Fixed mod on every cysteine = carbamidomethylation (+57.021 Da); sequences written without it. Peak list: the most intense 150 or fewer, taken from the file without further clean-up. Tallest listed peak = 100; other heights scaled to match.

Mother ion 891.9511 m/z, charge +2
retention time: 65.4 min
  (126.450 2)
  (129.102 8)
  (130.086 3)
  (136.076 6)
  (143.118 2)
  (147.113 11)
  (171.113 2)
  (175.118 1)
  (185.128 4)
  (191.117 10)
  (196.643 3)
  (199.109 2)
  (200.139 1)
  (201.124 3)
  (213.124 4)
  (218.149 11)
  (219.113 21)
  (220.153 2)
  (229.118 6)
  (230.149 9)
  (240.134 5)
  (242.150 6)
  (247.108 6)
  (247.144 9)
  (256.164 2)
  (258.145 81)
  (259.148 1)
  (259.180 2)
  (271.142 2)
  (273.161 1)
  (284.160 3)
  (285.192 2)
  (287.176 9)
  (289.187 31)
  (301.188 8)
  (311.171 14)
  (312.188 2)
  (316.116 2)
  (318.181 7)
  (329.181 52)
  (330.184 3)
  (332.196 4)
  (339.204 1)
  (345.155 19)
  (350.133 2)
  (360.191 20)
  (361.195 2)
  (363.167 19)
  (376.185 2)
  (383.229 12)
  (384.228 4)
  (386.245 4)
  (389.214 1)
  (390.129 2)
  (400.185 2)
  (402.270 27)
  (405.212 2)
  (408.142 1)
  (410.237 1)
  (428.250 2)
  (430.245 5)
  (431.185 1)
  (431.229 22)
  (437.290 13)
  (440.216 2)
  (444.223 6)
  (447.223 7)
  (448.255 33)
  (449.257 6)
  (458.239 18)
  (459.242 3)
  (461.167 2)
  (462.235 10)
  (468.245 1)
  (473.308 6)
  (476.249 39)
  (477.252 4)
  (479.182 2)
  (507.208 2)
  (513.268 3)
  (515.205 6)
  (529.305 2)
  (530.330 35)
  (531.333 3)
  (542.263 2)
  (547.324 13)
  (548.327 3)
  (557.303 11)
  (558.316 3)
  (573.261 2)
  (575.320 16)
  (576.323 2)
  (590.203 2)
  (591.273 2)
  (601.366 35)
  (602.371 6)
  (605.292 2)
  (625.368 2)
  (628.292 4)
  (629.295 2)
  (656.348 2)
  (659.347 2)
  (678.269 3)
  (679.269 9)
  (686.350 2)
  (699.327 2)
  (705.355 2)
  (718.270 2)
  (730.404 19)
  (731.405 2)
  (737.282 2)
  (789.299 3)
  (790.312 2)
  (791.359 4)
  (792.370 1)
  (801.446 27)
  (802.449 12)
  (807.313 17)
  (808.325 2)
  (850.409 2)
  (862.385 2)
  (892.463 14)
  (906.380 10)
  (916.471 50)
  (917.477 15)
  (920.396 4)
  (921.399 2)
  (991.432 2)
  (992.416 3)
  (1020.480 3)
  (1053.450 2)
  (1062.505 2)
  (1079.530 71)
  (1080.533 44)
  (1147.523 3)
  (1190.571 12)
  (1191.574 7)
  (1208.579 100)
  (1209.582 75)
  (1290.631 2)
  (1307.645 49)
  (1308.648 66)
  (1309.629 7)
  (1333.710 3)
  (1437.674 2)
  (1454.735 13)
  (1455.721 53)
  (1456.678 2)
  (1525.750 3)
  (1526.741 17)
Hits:
  SGIAFVEYDAEAGAIAAK (confidence 99%)
Molecular formula: C80H123N19O27 | Calculated mass: 1781.8836 Da | Precursor mass error: +2.3 ppm | Explained intensity: 73% | Source protein: RRM domain-containing protein (SMACR_03799, A0A8S9A352) | Position in protein: 208-225 | Protein's organism: Sordaria macrospora | Precursor neutral mass: 1781.888 Da
Peak annotations:
mz,ion
1208.579,y12
258.145,b3
1209.582,y12 13C
1079.530,y11
1308.648,y13 13C
329.181,b4
916.471,y10
1307.645,y13
1080.533,y11 13C
476.249,b5
601.366,y7
530.330,y6
448.255,a5
289.187,y3
801.446,y9
402.270,y4
219.113,internal AF
730.404,y8
458.239,b5-H2O
575.320,b6
917.477,y10 13C
311.171,b4-H2O
547.324,a6
1190.571,y12-H2O
802.449,y9 13C
147.113,y1
218.149,y2
557.303,b6-H2O
191.117,internal AF-CO
247.144,internal FV
230.149,a3
129.102,y1-H2O
301.188,a4
318.181,internal AFV
447.223,internal AFVE
1191.574,y12-H2O 13C
136.076,imm(Y)
229.118,internal VE
242.150,internal GIA
602.371,y7 13C
473.308,y5
449.257,a5 13C
240.134,b3-H2O
477.252,b5 13C
185.128,internal IA
332.196,internal IAF
330.184,b4 13C
1525.750,y15
548.327,a6 13C
531.333,y6 13C
130.086,y1-NH3
459.242,b5-H2O 13C
201.124,y2-NH3
1437.674,y14-NH3
731.405,y8 13C
686.350,b7-H2O
376.185,internal FVE
390.129,internal EYD-H2O
171.113,internal GI
1290.631,y13-NH3
576.323,b6 13C
143.118,internal GI-CO
316.116,internal DAE
507.208,internal VEYD
1062.505,y11-NH3
256.164,internal AIA
350.133,internal YDA
200.139,y2-H2O
259.148,b3 13C
408.142,internal EYD

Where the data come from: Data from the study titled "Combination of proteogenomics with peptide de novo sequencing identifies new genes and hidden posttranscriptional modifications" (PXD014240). The sample analysed here came from Sordaria macrospora. Experimental condition: strain: R19027 (wild type); genotype: wild type; genome: PRJNA391581; material: mycelium; time: 7 days; medium: BMM liquid medium; method: trypsin digestion, pH 8. Enzymatic digestion was performed using trypsin.